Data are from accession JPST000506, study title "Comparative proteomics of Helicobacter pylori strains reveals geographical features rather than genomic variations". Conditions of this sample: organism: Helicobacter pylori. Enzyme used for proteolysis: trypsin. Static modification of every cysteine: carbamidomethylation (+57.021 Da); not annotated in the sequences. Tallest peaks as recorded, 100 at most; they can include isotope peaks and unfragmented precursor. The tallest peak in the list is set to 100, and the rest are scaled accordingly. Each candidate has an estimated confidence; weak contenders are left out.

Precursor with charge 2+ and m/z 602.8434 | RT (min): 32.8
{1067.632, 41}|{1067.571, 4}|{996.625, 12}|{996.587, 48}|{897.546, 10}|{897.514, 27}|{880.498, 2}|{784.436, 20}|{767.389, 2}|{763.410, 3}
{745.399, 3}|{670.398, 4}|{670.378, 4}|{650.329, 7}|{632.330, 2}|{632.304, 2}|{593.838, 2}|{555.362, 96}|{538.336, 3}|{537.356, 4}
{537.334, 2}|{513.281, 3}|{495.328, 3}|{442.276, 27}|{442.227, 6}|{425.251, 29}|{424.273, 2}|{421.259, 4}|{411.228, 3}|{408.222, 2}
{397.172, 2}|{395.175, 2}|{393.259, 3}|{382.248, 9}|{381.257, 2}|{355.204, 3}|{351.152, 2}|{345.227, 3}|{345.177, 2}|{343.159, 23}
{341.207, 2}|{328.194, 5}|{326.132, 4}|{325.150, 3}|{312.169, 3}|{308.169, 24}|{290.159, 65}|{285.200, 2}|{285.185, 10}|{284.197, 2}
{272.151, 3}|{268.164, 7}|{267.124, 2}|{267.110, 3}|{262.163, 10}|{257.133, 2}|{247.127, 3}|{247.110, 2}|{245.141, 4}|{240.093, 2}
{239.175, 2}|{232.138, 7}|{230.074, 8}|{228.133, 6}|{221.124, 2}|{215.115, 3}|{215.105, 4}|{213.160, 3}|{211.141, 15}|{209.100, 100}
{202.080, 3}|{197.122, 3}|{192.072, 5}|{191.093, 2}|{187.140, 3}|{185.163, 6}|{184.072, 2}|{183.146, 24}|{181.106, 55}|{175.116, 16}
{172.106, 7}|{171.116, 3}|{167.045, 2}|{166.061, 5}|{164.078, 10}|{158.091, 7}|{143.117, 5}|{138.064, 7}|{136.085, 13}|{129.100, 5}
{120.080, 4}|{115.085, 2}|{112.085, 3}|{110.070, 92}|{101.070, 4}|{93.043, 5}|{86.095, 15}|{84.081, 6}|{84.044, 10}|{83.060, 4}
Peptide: HAVINDLPLGR - near certain, 99%
Mods: none; Elemental formula: C53H89N17O15; Monoisotopic mass: 1203.6724 Da; Error: -0.1 ppm; Explained intensity: 72%; Protein match: Alkyl hydroperoxide reductase C (ahpC, P21762); Taxon: Helicobacter pylori; Order not shown by the fragments: none
Annotated peaks: 86.10 -> Imm-L/I, 110.07 -> Imm-H, 158.09 -> y1-NH3, 175.12 -> y1, 181.11 -> a2, 185.16 -> int. VI-CO, 191.09 -> b2-H2O, 209.10 -> b2, 213.16 -> int. VI, 215.12 -> y2-NH3, 228.13 -> int. IN, 232.14 -> y2, 268.16 -> int. PLG, 284.20 -> int. AVI, 290.16 -> b3-H2O, 308.17 -> b3, 328.19 -> y3-NH3, 343.16 -> int. IND, 345.23 -> y3, 393.26 -> a4, 421.26 -> b4, 425.25 -> y4-NH3, 442.23 -> int. VIND, 442.28 -> y4, 538.34 -> y5-NH3, 555.36 -> y5, 593.84 -> precursor-H2O 2+, 632.30 -> b6-H2O, 650.33 -> b6, 670.38 -> y6, 745.40 -> b7-H2O, 763.41 -> b7, 784.44 -> y7, 880.50 -> y8-NH3, 897.51 -> y8, 996.59 -> y9, 1067.63 -> y10